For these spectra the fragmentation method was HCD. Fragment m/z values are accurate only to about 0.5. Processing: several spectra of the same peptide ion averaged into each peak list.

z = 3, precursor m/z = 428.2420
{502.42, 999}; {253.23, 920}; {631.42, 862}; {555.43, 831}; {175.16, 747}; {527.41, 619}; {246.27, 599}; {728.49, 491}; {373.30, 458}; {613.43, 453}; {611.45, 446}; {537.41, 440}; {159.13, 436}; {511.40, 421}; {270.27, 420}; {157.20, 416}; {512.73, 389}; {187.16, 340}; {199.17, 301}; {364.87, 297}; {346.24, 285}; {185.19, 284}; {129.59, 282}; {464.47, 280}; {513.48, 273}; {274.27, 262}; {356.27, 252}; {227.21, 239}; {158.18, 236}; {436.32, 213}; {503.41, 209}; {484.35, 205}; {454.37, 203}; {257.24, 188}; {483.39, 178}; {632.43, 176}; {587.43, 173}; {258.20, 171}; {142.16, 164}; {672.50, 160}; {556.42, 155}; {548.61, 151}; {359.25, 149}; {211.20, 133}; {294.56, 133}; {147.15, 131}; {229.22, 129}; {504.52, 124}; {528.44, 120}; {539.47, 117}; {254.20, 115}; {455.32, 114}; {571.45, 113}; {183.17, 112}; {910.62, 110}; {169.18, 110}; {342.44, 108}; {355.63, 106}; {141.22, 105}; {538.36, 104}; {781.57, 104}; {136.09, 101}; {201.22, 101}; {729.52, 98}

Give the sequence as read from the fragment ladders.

Given a precursor m/z of 428.2420 and a charge of 3+, the neutral mass equals 1281.704 Da.

For the y series, read from the C-terminus and start from water plus a proton (19.018):
y1 175.16: +156.14 = R
y2 274.27: +99.11 = V
y3 373.30: +99.03 = V
y4 502.42: +129.12 = E
y5 631.42: +129.00 = E
y6 728.49: +97.07 = P
Remainder from the last y ion to MH+: 554.22 = a gap, left open

b ladder from the N-terminus, baseline proton = 1.007:
b2 270.27: +269.26 = a gap (could be L/I + R, in either order)
b4 454.37: +184.10 = a gap (could be A + L/I, or P + S, in either order)
b5 555.43: +101.06 = T
b7 781.57: +226.14 = a gap (could be E + P, or L/I + L/I, in either order)
b8 910.62: +129.05 = E
From the last b ion to the whole peptide (MH+, less water): 354.08 = a gap, left open

The steps fix (269.26 Da)(184.10 Da)TPEEVVR, where a mass stands for residues that they leave open.

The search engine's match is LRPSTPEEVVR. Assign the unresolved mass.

269.26 = LR (calculated 269.185)
184.10 = PS (calculated 184.085)
The peptide's calculated mass is 1281.704 Da.

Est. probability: 99%
Peak labels: 502.42 -> y4; 253.23 -> b2-NH3; 631.42 -> y5; 555.43 -> b5; 175.16 -> y1; 728.49 -> y6; 373.30 -> y3; 270.27 -> b2; 157.20 -> y1-H2O; 187.16 -> y3++; 364.87 -> y6++; 274.27 -> y2; 436.32 -> b4-H2O; 503.41 -> y4 13C; 484.35 -> y4-H2O; 454.37 -> b4; 257.24 -> y2-NH3; 632.43 -> y5 13C; 556.42 -> b5 13C; 910.62 -> b8; 781.57 -> b7; 729.52 -> y6 13C